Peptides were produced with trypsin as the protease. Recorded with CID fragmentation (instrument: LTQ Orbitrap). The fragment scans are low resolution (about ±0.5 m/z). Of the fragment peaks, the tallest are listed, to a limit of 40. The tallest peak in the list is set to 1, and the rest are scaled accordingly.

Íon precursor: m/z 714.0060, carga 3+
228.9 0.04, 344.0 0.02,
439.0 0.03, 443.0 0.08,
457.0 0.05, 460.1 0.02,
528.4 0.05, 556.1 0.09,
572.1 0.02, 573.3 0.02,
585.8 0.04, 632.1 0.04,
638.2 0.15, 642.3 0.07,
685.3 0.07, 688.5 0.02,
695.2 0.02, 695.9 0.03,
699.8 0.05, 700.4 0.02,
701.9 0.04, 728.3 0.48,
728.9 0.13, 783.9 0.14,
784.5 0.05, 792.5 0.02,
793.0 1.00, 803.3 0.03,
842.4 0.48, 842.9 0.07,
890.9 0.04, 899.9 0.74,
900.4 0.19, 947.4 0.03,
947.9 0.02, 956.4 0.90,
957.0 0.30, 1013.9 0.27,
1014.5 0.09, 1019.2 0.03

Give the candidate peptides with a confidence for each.
IDIDVEGDLDDHDDLTAIR
Posterior probability: 0.99
Runners-up: none found

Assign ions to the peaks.
b2	228.9
b4-H2O	439.0
y4-NH3	443.0
b4	457.0
y4	460.1
y9++	528.4
b5	556.1
y5	573.3
y10++	585.8
y17+++	638.2
y11++	642.3
b6	685.3
y12++	699.8
y13++	728.3
y14-H2O++ or b14++	783.9
y14++	793.0
y7	803.3
y15++	842.4
y16++	899.9
y17-H2O++	947.4
y17++	956.4
y18++	1013.9

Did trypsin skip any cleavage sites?
Count: 0.

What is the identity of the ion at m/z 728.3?
Peak at m/z 728.3, assigned y13++: the last 13 residues (GDLDDHDDLTAIR), charge 2+.

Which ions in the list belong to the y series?
y4, y5, y7, y9, y10, y11, y12, y13, y14, y15, y16, y17 and y18.